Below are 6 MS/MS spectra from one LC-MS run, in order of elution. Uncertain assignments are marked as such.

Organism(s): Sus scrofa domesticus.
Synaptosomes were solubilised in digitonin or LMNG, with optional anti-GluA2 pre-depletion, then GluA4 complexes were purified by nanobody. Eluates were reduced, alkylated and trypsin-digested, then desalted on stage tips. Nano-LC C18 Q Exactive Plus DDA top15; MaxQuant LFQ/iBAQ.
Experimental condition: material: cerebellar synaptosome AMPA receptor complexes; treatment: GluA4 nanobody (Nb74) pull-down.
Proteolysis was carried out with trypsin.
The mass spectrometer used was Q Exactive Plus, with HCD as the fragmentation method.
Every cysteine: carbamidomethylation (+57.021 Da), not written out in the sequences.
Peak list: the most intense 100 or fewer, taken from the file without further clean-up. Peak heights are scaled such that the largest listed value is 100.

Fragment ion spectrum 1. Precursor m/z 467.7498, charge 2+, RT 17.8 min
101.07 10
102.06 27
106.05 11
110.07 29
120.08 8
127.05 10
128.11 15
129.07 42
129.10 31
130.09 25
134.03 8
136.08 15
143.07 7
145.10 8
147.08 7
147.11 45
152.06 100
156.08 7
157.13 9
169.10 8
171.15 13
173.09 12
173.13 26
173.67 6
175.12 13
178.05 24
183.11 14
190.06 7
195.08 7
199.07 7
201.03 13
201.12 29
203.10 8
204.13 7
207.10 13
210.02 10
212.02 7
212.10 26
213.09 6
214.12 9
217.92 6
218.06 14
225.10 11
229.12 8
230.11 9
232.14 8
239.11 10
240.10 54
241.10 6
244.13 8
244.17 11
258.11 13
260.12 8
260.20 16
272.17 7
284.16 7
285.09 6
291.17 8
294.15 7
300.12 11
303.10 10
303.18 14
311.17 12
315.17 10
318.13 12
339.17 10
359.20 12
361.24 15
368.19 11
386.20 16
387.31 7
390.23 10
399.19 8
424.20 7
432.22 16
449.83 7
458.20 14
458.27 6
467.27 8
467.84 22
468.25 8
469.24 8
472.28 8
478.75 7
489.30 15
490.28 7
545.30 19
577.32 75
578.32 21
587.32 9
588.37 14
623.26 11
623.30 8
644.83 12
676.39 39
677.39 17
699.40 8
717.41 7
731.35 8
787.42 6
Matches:
#1 EQVSETIK at M+1: 99%
Modifications: none
Formula: C39H68N10O16
Share of listed intensity explained: 32%
Bonds covered: 6 of 7
Measured neutral mass: 933.485 Da (M+1 peak)
Fragment assignments: 101.07 is imm(Q), 102.06 is a1, 129.10 is y1-18, 130.09 is y1-17, 147.11 is y1, 230.11 is a2, 240.10 is b2-18, 241.10 is b2-18 iso1, 258.11 is b2, 260.20 is y2, 300.12 is internal-SET-18, 315.17 is internal-QVS, 318.13 is internal-SET, 339.17 is b3-18, 361.24 is y3, 490.28 is y4, 577.32 is y5, 578.32 is y5 iso1, 676.39 is y6, 677.39 is y6 iso1, 787.42 is y7-17

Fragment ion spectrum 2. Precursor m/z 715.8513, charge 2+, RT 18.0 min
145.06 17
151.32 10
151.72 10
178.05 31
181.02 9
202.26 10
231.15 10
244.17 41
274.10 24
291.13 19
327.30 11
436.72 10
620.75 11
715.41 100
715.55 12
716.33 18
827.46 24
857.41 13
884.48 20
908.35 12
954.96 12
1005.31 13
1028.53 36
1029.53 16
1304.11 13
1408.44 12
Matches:
#1 SGEQGSGPSSVAAAPK at M+1: 90%
Modifications: none
Formula: C58H96N18O24
Share of listed intensity explained: 35%
Bonds covered: 6 of 15
Measured neutral mass: 1429.688 Da (M+1 peak)
Fragment assignments: 145.06 is b2, 244.17 is y2, 274.10 is b3, 827.46 is y9, 884.48 is y10, 1028.53 is y12, 1029.53 is y12 iso1

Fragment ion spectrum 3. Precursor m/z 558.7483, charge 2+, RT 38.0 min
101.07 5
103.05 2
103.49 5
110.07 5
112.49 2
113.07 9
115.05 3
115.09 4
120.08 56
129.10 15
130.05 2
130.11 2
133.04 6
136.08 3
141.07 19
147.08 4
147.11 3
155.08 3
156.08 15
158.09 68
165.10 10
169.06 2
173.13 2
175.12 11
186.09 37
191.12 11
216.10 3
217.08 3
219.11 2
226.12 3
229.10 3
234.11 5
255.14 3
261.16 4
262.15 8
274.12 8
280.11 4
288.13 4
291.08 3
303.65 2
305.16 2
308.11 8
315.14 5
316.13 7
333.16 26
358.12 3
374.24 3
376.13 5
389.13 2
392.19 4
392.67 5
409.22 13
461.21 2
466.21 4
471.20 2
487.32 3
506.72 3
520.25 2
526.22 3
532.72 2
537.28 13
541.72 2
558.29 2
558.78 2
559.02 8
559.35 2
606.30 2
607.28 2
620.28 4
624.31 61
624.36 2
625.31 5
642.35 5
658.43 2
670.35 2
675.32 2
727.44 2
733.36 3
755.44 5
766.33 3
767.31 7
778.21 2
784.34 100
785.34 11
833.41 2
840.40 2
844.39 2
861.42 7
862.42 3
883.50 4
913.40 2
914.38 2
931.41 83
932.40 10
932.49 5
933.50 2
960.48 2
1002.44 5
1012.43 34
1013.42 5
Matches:
#1 NAFCSQFSR: 99%
Modifications: only the fixed ones
Formula: C47H69N15O15S
Share of listed intensity explained: 69%
Bonds covered: 8 of 8
Measured neutral mass: 1115.482 Da
Fragment assignments: 101.07 is imm(Q), 120.08 is imm(F), 133.04 is imm(C(cam)), 158.09 is a2, 169.06 is b2-17, 175.12 is y1, 186.09 is b2, 191.12 is internal-AF-28, 216.10 is internal-SQ, 219.11 is internal-AF, 262.15 is y2, 280.11 is internal-FC-28, 303.65 is y5-18^2, 305.16 is a3, 308.11 is internal-FC, 315.14 is b3-18, 316.13 is b3-17, 333.16 is b3, 358.12 is internal-CSQ-18, 376.13 is internal-CSQ, 392.19 is y3-17, 392.67 is y6^2, 409.22 is y3, 466.21 is y7^2, 520.25 is y4-17, 537.28 is y4, 606.30 is y5-18, 607.28 is y5-17, 624.31 is y5, 625.31 is y5 iso1, 766.33 is y6-18, 767.31 is y6-17, 784.34 is y6, 785.34 is y6 iso1, 913.40 is y7-18, 914.38 is y7-17, 931.41 is y7, 932.40 is y7 iso1, 1002.44 is y8

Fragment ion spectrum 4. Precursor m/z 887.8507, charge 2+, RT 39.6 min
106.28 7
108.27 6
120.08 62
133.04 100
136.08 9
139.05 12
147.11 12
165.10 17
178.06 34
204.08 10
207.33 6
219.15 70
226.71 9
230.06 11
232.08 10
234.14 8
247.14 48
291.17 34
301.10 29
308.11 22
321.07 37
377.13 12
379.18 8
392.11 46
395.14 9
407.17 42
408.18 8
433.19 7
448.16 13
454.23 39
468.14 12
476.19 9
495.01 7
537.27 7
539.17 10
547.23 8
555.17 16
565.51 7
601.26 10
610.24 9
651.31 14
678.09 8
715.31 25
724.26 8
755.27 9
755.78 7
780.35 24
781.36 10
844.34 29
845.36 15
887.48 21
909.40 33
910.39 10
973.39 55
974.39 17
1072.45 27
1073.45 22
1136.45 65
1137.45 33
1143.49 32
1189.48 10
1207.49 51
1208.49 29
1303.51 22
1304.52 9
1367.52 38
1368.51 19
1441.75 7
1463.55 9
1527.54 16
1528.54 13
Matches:
#1 VFCCAYEENM(ox)YGSK at M+1: 99%
Modifications: oxidation on M10
Formula: C75H108N18O26S3
Share of listed intensity explained: 78%
Bonds covered: 12 of 13
Measured neutral mass: 1773.687 Da (M+1 peak)
Fragment assignments: 120.08 is imm(F), 133.04 is imm(C(cam)), 136.08 is imm(Y), 147.11 is y1, 204.08 is internal-CA-28, 219.15 is a2, 232.08 is internal-CA, 234.14 is y2, 247.14 is b2, 291.17 is y3, 308.11 is internal-FC, 321.07 is internal-CC, 379.18 is a3, 392.11 is internal-CCA, 395.14 is internal-CAY, 407.17 is b3, 408.18 is b3 iso1, 454.23 is y4, 468.14 is internal-FCC, 537.27 is y5-64, 539.17 is internal-FCCA, 555.17 is internal-CCAY, 601.26 is y5, 651.31 is y6-64, 715.31 is y6, 755.27 is y12-18^2, 755.78 is y12-18^2 iso1, 780.35 is y7-64, 781.36 is y7-64 iso1, 844.34 is y7, 845.36 is y7 iso1, 909.40 is y8-64, 973.39 is y8, 974.39 is y8 iso1, 1072.45 is y9-64, 1073.45 is y9-64 iso1, 1136.45 is y9, 1137.45 is y9 iso1, 1143.49 is y10-64, 1189.48 is y10-18, 1207.49 is y10, 1208.49 is y10 iso1, 1367.52 is y11, 1463.55 is y12-64

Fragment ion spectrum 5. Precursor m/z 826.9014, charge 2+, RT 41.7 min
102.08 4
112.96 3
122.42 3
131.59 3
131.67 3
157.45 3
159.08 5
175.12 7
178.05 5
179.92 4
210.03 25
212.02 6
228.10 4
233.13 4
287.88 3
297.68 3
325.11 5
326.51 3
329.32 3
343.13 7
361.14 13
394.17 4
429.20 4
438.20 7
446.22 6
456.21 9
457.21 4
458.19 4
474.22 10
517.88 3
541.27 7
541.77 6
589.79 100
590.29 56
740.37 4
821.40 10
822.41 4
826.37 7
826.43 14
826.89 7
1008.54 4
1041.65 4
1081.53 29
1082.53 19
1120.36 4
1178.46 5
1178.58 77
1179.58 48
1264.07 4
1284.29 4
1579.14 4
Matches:
#1 GTSDLPPYGSSSSIQR at M+1: 90%
Modifications: none
Formula: C69H110N20O27
Share of listed intensity explained: 72%
Bonds covered: 6 of 15
Measured neutral mass: 1651.788 Da (M+1 peak)
Fragment assignments: 159.08 is b2, 175.12 is y1, 228.10 is b3-18, 343.13 is b4-18, 361.14 is b4, 446.22 is a5, 456.21 is b5-18, 457.21 is b5-18 iso1, 474.22 is b5, 541.27 is y10^2, 541.77 is y10^2 iso1, 589.79 is y11^2, 590.29 is y11^2 iso1, 821.40 is y8, 822.41 is y8 iso1, 1081.53 is y10, 1082.53 is y10 iso1, 1178.58 is y11, 1179.58 is y11 iso1

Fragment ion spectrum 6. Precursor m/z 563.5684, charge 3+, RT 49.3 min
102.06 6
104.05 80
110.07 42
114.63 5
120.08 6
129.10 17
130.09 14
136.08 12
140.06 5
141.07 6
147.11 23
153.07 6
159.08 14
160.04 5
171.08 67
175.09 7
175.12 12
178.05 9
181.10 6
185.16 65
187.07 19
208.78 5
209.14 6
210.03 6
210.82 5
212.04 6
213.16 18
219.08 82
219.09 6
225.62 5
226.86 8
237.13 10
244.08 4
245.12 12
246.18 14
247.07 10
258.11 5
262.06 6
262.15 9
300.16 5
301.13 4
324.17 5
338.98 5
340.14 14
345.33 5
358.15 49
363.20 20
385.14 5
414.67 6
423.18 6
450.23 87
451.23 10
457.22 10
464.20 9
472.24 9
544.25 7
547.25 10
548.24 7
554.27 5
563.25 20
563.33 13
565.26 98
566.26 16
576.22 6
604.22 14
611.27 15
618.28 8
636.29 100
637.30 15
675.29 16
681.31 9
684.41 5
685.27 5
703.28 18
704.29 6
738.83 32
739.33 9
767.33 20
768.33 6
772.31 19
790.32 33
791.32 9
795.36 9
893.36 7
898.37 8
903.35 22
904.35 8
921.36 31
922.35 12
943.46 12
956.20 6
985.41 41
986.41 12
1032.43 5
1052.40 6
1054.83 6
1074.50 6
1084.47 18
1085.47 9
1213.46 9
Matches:
#1 DMGYHVSMMADSTSR at M+1: 65%
#2 DMGYHVSMMAN(deam)STSR at M+1: 25%
Measured neutral mass: 1687.683 Da (M+1 peak)
Fragment assignments, taking the likeliest candidate: 104.05 is imm(M), 110.07 is imm(H), 136.08 is imm(Y), 159.08 is internal-AD-28, 175.12 is y1, 187.07 is internal-AD, 209.14 is internal-HV-28, 219.08 is a2, 225.62 is y4^2, 237.13 is internal-HV, 245.12 is y2-17, 247.07 is b2, 262.15 is y2, 301.13 is internal-YH, 324.17 is internal-HVS, 358.15 is internal-GYH, 363.20 is y3, 450.23 is y4, 451.23 is y4 iso1, 457.22 is internal-GYHV, 547.25 is y5-18, 565.26 is y5, 566.26 is y5 iso1, 576.22 is a5, 604.22 is b5, 611.27 is y11^2, 618.28 is y6-18, 636.29 is y6, 637.30 is y6 iso1, 675.29 is a6, 685.27 is b6-18, 703.28 is b6, 704.29 is b6 iso1, 767.33 is y7, 768.33 is y7 iso1, 772.31 is b7-18, 790.32 is b7, 791.32 is b7 iso1, 893.36 is a8, 898.37 is y8, 903.35 is b8-18, 904.35 is b8-18 iso1, 921.36 is b8, 922.35 is b8 iso1, 985.41 is y9, 986.41 is y9 iso1, 1052.40 is b9, 1084.47 is y10, 1085.47 is y10 iso1